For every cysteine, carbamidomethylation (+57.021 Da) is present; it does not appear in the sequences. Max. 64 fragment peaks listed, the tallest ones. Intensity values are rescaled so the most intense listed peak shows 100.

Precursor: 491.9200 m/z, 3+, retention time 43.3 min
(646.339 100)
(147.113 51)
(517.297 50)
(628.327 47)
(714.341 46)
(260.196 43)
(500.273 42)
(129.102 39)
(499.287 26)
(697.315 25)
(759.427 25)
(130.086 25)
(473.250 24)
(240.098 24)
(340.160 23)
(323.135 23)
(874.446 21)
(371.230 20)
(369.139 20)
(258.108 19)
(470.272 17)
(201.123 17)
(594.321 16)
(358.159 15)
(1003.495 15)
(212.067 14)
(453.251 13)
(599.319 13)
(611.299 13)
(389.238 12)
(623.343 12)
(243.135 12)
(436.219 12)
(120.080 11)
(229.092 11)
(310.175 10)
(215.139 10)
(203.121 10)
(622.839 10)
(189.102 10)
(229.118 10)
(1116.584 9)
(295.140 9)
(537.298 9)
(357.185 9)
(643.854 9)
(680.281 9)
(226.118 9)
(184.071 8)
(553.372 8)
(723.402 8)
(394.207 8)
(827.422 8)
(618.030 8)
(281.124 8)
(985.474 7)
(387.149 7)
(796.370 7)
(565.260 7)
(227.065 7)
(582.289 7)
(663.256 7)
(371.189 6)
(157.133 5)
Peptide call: NNKIEDLEQEIK via the M+1 peak
Confidence in the match: strong, 90%
Other candidates: none
Mods: none | Molecular formula: C62H105N17O24 | Intensity explained: 78% | Bonds covered: 10 of 11 | Protein: GRIP and coiled-coil domain-containing protein 2 (GCC2, Q8IWJ2) | Position in protein: 1180-1191 | Taxon: Homo sapiens | Neutral mass: 1472.738 Da (M+1 peak)
Annotation: 147.113: y1 +K; 260.196: y2 +I; 389.238: y3 +E; 517.297: y4 +Q; 646.339: y5 +E; 759.427: y6 +L; 874.446: y7 +D; 1003.495: y8 +E; 1116.584: y9 +I; 622.839: y10 2+ +K; 229.092: b2 +NN; 357.185: b3 +K; 470.272: b4 +I; 599.319: b5 +E; 714.341: b6 +D; 827.422: b7 +L; 129.102: y1-H2O; 130.086: y1-NH3; 371.230: y3-H2O; 499.287: y4-H2O; 500.273: y4-NH3; 628.327: y5-H2O; 985.474: y8-H2O; 212.067: b2-NH3; 340.160: b3-NH3; 453.251: b4-NH3; 582.289: b5-NH3; 697.315: b6-NH3; 201.123: int. DL-CO; 215.139: int. IE-CO; 229.118: int. DL; 240.098: int. EQ-H2O; 243.135: int. IE; 258.108: int. EQ; 358.159: int. IED; 369.139: int. EQE-H2O; 371.189: int. LEQ; 387.149: int. EQE; 623.343: y10 2+ isotope

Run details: Taxonomy: Homo sapiens. Digestion was done with trypsin. Ion dissociation was performed by HCD.